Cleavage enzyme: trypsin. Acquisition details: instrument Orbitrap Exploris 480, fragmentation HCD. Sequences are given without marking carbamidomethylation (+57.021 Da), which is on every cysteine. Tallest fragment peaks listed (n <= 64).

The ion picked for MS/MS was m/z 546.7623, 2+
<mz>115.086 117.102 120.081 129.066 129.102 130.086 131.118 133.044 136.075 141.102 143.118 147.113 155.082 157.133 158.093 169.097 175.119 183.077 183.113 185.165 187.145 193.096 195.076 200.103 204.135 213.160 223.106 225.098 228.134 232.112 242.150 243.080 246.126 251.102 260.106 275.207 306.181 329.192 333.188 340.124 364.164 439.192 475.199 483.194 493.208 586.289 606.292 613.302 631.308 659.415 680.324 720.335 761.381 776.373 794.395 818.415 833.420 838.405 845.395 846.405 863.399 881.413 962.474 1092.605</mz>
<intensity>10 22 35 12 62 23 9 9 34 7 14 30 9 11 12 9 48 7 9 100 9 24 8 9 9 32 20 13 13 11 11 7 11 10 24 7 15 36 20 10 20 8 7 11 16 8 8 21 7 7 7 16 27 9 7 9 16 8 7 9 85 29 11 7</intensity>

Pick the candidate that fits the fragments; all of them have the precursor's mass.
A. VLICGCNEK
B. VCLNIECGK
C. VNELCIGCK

B
Compare the matched b and y ions: 2 for A, 8 for B and 2 for C.

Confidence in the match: 0.99
Assigned peaks: y1 147.113; y2 204.135; y3 364.164; y4 493.208; y5 606.292; y6 720.335; y7 833.420; b2 260.106; y1-H2O 129.102; y1-NH3 130.086; y4-H2O 475.199; a2 232.112; immonium C(cam) 133.044